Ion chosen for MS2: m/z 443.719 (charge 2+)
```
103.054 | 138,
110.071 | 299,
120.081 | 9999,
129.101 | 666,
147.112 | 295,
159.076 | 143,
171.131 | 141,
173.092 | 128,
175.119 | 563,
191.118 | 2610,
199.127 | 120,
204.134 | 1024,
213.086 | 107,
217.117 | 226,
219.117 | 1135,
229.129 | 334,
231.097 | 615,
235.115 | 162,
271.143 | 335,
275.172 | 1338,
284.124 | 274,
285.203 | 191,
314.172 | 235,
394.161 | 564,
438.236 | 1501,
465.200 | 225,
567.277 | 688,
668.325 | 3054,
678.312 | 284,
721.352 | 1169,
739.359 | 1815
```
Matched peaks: Imm-F (120.08), y1-18 (129.10), y1 (147.11), AT internal (173.09), a2 (191.12), y2 (204.13), TE-18 internal (213.09), TE internal (231.10), y3 (275.17), TEY internal (394.16), y4 (438.24), ATEY internal (465.20), y5 (567.28), y6 (668.33), y7-18 (721.35), y7 (739.36)
Top candidate: FATEYAGK
Estimated probability: 99%
Other candidates: none found
Modifications: none | Elemental formula: C41H59N9O13 | Calculated monoisotopic mass: 885.4232 Da | Intensity explained: 85%

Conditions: Digestion: trypsin.